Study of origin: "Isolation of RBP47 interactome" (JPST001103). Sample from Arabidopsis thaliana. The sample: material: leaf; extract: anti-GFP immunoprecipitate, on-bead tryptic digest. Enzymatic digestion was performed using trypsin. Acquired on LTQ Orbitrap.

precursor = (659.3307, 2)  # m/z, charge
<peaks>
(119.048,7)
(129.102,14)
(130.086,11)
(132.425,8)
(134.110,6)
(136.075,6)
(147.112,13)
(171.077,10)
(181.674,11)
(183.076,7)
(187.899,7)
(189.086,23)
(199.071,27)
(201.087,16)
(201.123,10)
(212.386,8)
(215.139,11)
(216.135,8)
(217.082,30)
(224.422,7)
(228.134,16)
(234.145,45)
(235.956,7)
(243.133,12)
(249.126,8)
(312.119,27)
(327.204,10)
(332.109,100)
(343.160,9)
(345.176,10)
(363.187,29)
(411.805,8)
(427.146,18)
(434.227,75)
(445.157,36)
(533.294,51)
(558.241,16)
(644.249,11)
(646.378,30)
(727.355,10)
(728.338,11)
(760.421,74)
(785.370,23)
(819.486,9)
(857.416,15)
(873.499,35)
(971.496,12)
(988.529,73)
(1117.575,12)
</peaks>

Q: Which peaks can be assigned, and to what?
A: 147.11 (y1 +K), 234.15 (y2 +S), 363.19 (y3 +E), 434.23 (y4 +A), 533.29 (y5 +V), 646.38 (y6 +I), 760.42 (y7 +N), 873.50 (y8 +L), 988.53 (y9 +D), 1117.58 (y10 +E), 201.09 (b2 +[Acetyl]-AS), 445.16 (b4 +ED), 558.24 (b5 +L), 785.37 (b7 +NI), 129.10 (y1-H2O), 130.09 (y1-NH3), 216.14 (y2-H2O), 345.18 (y3-H2O), 971.50 (y9-NH3), 183.08 (b2-H2O), 312.12 (b3-H2O), 427.15 (b4-H2O), 189.09 (int(SE-CO)), 199.07 (int(SE-H2O)), 217.08 (int(SE)), 228.13 (int(LN)), 327.20 (int(NIV)), 332.11 (int(SED)), 343.16 (int(DLN))

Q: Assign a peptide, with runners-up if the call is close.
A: [Acetyl]-ASEDLNIVAESK
Probability: 99%
Could also be: none close

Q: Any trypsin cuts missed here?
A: No missed cleavages.